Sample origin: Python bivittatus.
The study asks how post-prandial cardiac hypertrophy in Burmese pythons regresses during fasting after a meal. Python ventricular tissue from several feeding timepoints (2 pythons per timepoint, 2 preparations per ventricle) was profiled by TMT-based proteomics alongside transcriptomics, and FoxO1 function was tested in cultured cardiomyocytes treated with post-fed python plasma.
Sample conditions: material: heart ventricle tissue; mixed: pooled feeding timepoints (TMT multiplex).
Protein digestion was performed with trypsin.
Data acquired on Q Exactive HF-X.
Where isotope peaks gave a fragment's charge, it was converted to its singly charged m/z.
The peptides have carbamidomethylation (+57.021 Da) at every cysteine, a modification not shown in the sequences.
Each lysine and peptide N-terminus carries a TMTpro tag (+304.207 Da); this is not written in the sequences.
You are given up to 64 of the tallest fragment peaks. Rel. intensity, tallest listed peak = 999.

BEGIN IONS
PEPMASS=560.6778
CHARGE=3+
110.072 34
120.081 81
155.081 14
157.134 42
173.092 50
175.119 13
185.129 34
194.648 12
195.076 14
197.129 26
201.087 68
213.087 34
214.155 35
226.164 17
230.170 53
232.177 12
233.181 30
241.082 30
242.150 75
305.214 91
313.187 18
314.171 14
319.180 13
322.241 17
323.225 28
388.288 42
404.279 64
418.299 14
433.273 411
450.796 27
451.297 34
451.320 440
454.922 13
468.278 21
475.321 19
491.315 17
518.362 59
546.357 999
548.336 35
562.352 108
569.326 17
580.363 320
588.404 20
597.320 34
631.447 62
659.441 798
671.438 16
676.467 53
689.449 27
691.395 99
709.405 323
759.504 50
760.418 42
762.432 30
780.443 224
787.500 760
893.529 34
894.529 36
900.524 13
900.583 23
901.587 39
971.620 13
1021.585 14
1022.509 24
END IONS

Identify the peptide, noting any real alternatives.
QLLQLAEEK
How sure: near certain

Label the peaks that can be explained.
546.357,b(2)
659.441,b(3)
787.500,b(4)
451.320,y(1)
433.273,b(1)
709.405,y(3)
580.363,y(2)
780.443,y(4)
562.352,y(2)-H2O
691.395,y(3)-H2O
305.214,whole tag
242.150,internal LQ
201.087,internal AE
631.447,a(3)
518.362,a(2)
759.504,a(4)
173.092,internal AE-CO
157.134,internal LA-CO
894.529,y(5) isotope
214.155,internal LQ-CO
185.129,internal LA
893.529,y(5)
762.432,y(4)-H2O
900.583,b(5)
313.187,internal QLA
226.164,y(1)++
1021.585,y(6)
314.171,internal LAE
971.620,b(6)

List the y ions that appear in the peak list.
y1, y2, y3, y4, y5 and y6.